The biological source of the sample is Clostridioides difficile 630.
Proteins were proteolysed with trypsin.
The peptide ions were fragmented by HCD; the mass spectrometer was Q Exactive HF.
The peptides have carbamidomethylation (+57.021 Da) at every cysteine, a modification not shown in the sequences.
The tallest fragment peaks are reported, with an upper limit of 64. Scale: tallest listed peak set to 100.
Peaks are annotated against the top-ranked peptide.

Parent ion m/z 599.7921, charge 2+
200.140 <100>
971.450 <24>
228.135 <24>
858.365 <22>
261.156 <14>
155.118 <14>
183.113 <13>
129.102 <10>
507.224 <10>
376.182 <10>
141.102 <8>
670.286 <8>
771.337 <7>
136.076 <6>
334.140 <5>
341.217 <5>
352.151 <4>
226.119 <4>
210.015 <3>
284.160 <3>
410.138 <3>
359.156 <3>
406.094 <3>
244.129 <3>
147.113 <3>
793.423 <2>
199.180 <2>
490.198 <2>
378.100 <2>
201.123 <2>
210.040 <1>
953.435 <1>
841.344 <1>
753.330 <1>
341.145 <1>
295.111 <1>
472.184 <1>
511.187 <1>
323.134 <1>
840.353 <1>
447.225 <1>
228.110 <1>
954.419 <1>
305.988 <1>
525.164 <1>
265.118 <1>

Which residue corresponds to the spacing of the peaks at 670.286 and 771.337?
The peaks are 101.051 apart, matching threonine (T) with residue mass 101.048.

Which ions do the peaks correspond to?
129.10 y1-H2O, 136.08 immonium Y, 147.11 y1, 183.11 IS-H2O internal, 200.14 a2, 201.12 IS internal, 228.14 b2, 244.13 y2-NH3, 261.16 y2, 265.12 TY internal, 295.11 YM internal, 334.14 STY-H2O internal, 341.22 b3, 352.15 STY internal, 359.16 y3-NH3, 376.18 y3, 410.14 YMD internal, 490.20 y4-NH3, 507.22 y4, 511.19 TYMD internal, 670.29 y5, 753.33 y6-H2O, 771.34 y6, 840.35 y7-H2O, 841.34 y7-NH3, 858.37 y7, 953.44 y8-H2O, 954.42 y8-NH3, 971.45 y8

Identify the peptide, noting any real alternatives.
NIISTYMDNK
Posterior probability: 99%
Could also be: n/a

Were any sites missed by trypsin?
Zero.

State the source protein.
Intracellular serine protease (isp, Q187W2), residues 230 to 239.